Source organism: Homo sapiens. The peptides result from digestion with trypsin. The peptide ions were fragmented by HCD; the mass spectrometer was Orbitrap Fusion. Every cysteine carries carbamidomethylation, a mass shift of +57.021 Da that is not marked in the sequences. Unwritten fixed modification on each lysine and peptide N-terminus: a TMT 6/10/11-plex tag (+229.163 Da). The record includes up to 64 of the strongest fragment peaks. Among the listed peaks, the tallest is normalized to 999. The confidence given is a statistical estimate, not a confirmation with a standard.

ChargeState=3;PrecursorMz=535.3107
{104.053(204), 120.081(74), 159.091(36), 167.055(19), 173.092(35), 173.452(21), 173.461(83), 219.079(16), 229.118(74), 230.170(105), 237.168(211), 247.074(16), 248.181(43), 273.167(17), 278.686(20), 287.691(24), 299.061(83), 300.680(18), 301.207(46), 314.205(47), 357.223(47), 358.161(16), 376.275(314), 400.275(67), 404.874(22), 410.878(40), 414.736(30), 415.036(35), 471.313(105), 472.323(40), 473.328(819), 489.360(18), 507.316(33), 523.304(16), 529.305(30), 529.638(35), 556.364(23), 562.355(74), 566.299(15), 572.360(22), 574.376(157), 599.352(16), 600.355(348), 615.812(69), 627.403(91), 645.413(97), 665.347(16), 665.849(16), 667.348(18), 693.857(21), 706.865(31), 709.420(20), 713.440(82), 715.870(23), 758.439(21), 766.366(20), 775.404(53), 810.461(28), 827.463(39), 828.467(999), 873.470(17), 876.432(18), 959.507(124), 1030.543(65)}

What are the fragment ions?
y1 +K = 376.28; y2 +P = 473.33; y2++ = 237.17; y3 +T = 574.38; y3++ = 287.69; y4 +A = 645.41; b1 +A = 301.21; b2 +V = 400.28; b3 +A = 471.31; b4 +E = 600.36; b5 +L = 713.44; b6 +D = 828.47; b7 +M = 959.51; b8 +A = 1030.54; y3-H2O = 556.36; y3-H2O++ = 278.69; y4-H2O = 627.40; y4-H2O++ = 314.21; y5-H2O = 758.44; y6-H2O = 873.47; b6-H2O = 810.46; a4 = 572.36; prec-H2O+++ = 529.31; prec-NH3+++ = 529.64; AT internal = 173.09; DM-CO internal = 219.08; LD internal = 229.12; DM internal = 247.07; ELD internal = 358.16; immonium M = 104.05; intact tag = 230.17

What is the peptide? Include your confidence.
AVAELDMATPK
Assignment confidence: firm

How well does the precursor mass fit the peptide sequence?
Theory gives m/z 535.3092; the error is then +2.9 ppm.

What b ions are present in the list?
b1, b2, b3, b4, b5, b6, b7 and b8.